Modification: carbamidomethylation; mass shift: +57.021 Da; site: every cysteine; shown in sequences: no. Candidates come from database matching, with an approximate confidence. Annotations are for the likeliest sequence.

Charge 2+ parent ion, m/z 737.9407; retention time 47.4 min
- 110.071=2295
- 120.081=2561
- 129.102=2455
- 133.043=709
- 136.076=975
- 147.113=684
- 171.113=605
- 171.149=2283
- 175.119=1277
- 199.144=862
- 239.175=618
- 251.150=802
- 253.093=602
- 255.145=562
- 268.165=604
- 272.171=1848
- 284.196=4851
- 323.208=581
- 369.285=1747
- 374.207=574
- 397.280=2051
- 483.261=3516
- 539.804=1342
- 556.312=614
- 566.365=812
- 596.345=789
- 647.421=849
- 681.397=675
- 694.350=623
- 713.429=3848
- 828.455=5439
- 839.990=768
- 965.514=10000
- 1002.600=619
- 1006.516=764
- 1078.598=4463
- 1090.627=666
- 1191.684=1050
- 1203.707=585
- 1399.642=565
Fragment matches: y8 = 965.514; y7 = 828.455; b3 = 284.196; y9 = 1078.598; y6 = 713.429; y8^2 = 483.261; imm(H) = 110.071; b4 = 397.280; y2 = 272.171; a4 = 369.285; y9^2 = 539.804; y1 = 175.119; y10 = 1191.684; b6 = 647.421; int(LH) = 251.150; y10^2 = 596.345; y12^2 = 681.397; b10 = 1090.627; b2 = 171.113; int(HD) = 253.093; b11 = 1203.707; y2-NH3 = 255.145
Sequence: LGLLLHDSIQIPR
ID confidence: confident
Close rivals: none close
Modifications: none | Molecular formula: C67H115N19O18 | Calculated mass: 1473.8667 Da | Precursor error: +0.1 ppm | Share of listed intensity explained: 74% | Cleavages seen: 10 of 12 | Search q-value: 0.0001 | Source protein: Dystrophin (DMD, P11532) | Location: 3234-3246 | Organism: Homo sapiens | Measured neutral mass: 1473.867 Da | Residues the ladder does not order: S8-Q10

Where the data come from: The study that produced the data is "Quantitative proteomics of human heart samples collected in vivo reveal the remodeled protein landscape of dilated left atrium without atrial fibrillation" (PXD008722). Biological source: Homo sapiens. Recorded for this sample: material: right atrium biopsy; clinical group: mitral valve regurgitation; fraction: 6. Protein digestion was performed with trypsin. How were the spectra acquired? On Q Exactive, using HCD.